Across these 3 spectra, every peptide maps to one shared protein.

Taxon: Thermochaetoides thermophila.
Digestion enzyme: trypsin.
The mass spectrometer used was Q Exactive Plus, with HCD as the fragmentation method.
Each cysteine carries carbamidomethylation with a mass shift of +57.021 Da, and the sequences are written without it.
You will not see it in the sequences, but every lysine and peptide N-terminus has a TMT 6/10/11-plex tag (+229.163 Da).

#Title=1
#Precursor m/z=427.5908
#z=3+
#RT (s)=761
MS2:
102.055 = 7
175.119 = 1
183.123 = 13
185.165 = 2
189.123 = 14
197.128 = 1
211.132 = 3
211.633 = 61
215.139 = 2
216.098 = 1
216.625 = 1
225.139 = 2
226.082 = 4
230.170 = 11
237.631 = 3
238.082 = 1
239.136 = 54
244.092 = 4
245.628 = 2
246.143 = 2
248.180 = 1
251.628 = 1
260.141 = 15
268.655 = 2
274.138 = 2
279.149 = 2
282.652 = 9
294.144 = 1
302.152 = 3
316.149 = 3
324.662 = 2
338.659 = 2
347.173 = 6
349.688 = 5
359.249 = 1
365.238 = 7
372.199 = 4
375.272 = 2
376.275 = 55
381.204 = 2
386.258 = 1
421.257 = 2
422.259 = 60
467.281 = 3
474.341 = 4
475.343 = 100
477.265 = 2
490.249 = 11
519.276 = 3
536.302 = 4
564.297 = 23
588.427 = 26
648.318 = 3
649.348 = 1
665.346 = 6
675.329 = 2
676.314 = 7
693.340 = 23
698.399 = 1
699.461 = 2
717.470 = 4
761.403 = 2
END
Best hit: NGYEIVK (0.95)
Peak labels: 102.055 imm E, 230.170 cleaved tag, 359.249 y1-NH3, 376.275 y1, 475.343 y2, 536.302 a3, 564.297 b3, 588.427 y3, 665.346 a4, 675.329 b4-H2O, 676.314 b4-NH3, 693.340 b4, 699.461 y4-H2O, 717.470 y4

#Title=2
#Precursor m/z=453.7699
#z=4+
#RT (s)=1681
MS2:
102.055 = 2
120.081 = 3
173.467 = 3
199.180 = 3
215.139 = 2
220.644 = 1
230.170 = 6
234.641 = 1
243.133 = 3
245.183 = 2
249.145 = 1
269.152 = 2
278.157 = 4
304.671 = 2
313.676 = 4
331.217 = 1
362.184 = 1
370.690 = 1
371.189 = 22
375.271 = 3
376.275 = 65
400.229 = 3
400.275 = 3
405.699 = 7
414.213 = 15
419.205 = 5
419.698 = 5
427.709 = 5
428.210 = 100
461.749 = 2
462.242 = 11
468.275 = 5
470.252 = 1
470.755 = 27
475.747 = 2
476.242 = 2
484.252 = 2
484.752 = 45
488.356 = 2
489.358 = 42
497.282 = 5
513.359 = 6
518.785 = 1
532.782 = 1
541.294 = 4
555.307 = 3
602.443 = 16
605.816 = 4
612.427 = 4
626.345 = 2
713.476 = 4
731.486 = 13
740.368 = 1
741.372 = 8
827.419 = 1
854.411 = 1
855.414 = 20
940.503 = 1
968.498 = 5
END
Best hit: THSADNILELIK (0.99)
Peak labels: 102.055 imm E, 215.139 LE-CO internal, 230.170 cleaved tag, 234.641 b2++, 243.133 LE internal, 245.183 y2++, 269.152 b3-H2O++, 278.157 b3++, 304.671 b4-H2O++, 313.676 b4++, 331.217 b1, 362.184 b5-H2O++, 371.189 b5++, 376.275 y1, 419.205 b6-H2O++, 419.698 b6-NH3++, 428.210 b6++, 468.275 b2, 475.747 b7-H2O++, 476.242 b7-NH3++, 484.752 b7++, 489.358 y2, 532.782 b8-NH3++, 541.294 b8++, 555.307 b3, 602.443 y3, 605.816 b9++, 626.345 b4, 713.476 y4-H2O, 731.486 y4, 741.372 b5, 827.419 a6, 855.414 b6, 940.503 a7, 968.498 b7

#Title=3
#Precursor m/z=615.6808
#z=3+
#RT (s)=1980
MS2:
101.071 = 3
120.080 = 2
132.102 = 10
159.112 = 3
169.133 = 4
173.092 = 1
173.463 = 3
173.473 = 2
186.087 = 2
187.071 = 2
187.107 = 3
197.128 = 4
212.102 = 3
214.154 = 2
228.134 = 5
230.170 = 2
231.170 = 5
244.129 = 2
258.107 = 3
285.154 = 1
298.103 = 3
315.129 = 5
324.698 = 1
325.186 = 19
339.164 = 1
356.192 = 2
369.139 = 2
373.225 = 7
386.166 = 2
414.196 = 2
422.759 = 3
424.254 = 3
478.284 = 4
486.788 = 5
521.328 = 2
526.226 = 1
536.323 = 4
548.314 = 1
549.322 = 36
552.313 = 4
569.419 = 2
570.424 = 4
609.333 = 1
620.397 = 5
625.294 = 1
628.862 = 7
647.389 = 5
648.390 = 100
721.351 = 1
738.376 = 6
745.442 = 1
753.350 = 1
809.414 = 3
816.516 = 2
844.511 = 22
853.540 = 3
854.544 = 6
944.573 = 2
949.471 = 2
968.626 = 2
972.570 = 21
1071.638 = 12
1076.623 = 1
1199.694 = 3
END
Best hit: TFAVPVQVQGEAASVL (0.99)
Peak labels: 101.071 imm Q, 120.080 imm F, 132.102 y1, 159.112 SV-CO internal, 169.133 VP-CO internal, 186.087 QG internal, 187.071 GE internal, 187.107 SV internal, 197.128 VP internal, 228.134 VQ internal, 230.170 cleaved tag, 231.170 y2, 258.107 GEA internal, 285.154 VQG internal, 315.129 QGE internal, 325.186 PVQ internal, 356.192 QVQ internal, 386.166 QGEA internal, 414.196 VQGE internal, 424.254 VPVQ internal, 478.284 b2, 521.328 a3, 549.322 b3, 552.313 PVQVQ internal, 609.333 PVQVQG internal, 620.397 a4, 648.390 b4, 745.442 b5, 816.516 a6, 844.511 b6, 944.573 a7, 972.570 b7, 1071.638 b8, 1199.694 b9

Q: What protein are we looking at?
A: Metallo-beta-lactamase domain-containing protein (CTHT_0049470, G0SBA0, Chaetomium thermophilum).

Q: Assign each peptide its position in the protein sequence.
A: THSADNILELIK (146-157), NGYEIVK (159-165), TFAVPVQVQGEAASVL (389-404).

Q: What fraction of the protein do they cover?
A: 35/404 residues (9%).